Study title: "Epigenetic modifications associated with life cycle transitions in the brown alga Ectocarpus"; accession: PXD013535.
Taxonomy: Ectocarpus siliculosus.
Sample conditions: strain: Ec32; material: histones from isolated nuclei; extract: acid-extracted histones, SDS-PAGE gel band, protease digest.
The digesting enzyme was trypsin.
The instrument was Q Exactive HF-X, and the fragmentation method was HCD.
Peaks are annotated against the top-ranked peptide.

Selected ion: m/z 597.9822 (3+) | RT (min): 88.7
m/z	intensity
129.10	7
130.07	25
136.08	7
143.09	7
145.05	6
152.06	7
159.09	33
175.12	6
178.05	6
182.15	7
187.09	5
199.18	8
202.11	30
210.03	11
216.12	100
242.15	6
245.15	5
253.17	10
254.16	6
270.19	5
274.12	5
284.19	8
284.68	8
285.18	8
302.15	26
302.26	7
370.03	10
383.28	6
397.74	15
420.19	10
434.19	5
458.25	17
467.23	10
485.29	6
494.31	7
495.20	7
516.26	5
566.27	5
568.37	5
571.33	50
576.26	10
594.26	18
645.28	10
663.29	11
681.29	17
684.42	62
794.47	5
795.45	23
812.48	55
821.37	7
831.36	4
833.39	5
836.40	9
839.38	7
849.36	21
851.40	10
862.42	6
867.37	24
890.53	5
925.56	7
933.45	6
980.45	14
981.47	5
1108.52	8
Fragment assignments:
302.15	y2 +PW
458.25	y3 +R
571.33	y4 +L
684.42	y5 +L
812.48	y6 +Q
925.56	y7 +L
495.20	b5
594.26	b6 +V
681.29	b7 +S
867.37	b8 +W
434.19	b8++
980.45	b9 +L
1108.52	b10 +Q
187.09	y1-H2O
795.45	y6-NH3
576.26	b6-H2O
663.29	b7-H2O
849.36	b8-H2O
566.27	a6
839.38	a8
242.15	int(LQ)
254.16	int(RP)
270.19	int(LR)
274.12	int(SW)
383.28	int(LLR)
159.09	imm W
Match: EGNHGVSWLQLLRPW
How sure: 99%
Formula: C83H122N24O21
Calculated mass: 1790.9216 Da
Backbone bonds with an ion: 9 of 14
Protein: Thioredoxin domain-containing protein (Esi_0021_0053, D7FR43)
Location: 176-190
Taxon: Ectocarpus siliculosus
Order not shown by the fragments: E1-G5, P14-W15